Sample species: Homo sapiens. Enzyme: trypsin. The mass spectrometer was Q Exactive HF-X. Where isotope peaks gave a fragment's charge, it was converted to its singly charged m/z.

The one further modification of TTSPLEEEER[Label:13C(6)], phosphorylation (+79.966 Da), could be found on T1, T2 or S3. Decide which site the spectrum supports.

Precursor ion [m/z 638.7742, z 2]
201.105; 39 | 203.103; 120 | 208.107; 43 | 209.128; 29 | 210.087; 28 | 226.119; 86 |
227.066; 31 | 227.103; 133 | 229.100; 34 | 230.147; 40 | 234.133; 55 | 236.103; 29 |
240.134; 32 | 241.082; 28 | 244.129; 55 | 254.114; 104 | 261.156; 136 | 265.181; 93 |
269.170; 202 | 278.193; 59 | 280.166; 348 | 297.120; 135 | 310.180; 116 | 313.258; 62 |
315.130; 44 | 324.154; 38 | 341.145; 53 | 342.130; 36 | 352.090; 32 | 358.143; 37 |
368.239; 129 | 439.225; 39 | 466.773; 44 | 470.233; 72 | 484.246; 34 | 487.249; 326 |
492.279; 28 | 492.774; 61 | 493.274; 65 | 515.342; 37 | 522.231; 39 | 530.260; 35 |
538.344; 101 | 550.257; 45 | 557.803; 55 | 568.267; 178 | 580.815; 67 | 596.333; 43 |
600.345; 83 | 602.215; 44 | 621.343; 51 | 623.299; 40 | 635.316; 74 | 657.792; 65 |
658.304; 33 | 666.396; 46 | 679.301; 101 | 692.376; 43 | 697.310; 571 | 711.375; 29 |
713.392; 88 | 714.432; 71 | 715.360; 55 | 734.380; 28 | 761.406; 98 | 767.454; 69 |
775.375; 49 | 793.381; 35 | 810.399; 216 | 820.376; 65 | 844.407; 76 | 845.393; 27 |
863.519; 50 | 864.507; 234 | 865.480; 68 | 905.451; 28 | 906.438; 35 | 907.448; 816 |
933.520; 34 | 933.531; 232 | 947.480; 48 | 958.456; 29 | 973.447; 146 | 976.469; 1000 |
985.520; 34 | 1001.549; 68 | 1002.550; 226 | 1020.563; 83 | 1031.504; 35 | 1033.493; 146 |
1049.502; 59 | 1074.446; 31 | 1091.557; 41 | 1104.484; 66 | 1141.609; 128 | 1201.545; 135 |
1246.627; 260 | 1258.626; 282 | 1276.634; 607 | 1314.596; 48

It sits on S3: TTS[Phospho]PLEEEER[Label:13C(6)]. Fits S3, not T2: b2 at 203.103 and y8 at 1074.446. Agreement with b2 at 203.103 and y8 at 1074.446 is found for S3 but not for T1.

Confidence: very high, 99%
Annotation:
b2 203.103
y2 310.180
b3-18 352.090
y3 439.225
y4-18 550.257
y4 568.267
y5-18 679.301
y5 697.310
y6 810.399
y7 907.448
y8-98 976.469
y8 1074.446